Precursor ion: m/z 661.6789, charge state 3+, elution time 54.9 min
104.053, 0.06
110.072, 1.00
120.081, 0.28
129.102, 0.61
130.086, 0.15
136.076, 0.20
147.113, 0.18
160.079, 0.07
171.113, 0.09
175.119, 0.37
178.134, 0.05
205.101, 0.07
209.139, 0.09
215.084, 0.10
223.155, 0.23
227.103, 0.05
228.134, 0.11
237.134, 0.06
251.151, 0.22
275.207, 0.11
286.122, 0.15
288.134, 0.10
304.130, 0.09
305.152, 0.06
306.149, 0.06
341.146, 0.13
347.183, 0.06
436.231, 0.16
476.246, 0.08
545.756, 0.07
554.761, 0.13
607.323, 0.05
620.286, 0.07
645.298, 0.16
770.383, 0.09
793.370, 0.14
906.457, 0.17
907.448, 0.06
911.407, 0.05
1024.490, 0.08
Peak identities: 147.113 = y1, 275.207 = y2, 251.151 = b2, 607.323 = b5, 770.383 = b6, 907.448 = b7, 554.761 = b9 2+, 620.286 = b10 2+, 129.102 = y1-H2O, 130.086 = y1-NH3, 347.183 = b3-H2O, 545.756 = b9-H2O 2+, 223.155 = a2, 171.113 = internal AV, 228.134 = internal LN, 104.053 = imm(M), 110.072 = imm(H), 136.076 = imm(Y)
Leading candidate: HLNLEYHSNMIADAVKK 99%
Modified residues: none
Calculated monoisotopic mass: 1982.0044 Da
Error: +5.3 ppm
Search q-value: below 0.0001
From protein: Isocitrate dehydrogenase [NAD] subunit, mitochondrial (IDH3B, A0ABI7Z059)
Location: 335-351
Precursor neutral mass: 1982.015 Da

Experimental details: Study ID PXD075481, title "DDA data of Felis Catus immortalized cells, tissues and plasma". The sample was prepared from Felis catus. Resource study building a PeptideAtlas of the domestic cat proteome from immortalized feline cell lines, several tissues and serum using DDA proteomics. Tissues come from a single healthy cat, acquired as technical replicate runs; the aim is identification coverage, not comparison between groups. Sample conditions: material: brain tissue; health: healthy. Protein cleavage by trypsin. Spectra were recorded on Q Exactive HF using HCD fragmentation.